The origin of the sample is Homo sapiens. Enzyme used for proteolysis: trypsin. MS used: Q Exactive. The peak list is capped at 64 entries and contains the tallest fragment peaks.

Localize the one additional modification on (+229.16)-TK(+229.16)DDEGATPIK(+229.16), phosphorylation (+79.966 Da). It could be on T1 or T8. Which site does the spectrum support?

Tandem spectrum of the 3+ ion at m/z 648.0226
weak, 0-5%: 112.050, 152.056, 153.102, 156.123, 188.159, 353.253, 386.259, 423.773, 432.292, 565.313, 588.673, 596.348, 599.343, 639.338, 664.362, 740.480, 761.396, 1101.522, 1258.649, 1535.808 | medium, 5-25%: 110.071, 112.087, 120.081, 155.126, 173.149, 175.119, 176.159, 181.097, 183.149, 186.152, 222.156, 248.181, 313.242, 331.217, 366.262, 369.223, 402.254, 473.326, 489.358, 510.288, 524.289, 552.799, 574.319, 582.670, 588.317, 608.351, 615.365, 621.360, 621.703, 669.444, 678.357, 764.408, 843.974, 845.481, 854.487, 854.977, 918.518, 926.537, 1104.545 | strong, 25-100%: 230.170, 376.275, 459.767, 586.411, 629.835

Fits T8, not T1: b3++ at 402.254, b4++ at 459.767 and b6++ at 552.799. The modification lies on T8, hence (+229.16)-TK(+229.16)DDEGAT(+79.97)PIK(+229.16).

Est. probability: 99%
Fragment assignments: 230.170 = whole tag, 376.275 = y1, 586.411 = y3, 459.767 = b4++, 629.835 = b8-H3PO4++, 402.254 = b3++, 615.365 = precursor-H3PO4+++, 552.799 = b6++, 489.358 = y2, 524.289 = b5++, 588.317 = b7++, 669.444 = y4-H3PO4, 331.217 = b1, 918.518 = b4, 678.357 = b9-H3PO4++, 740.480 = y5-H3PO4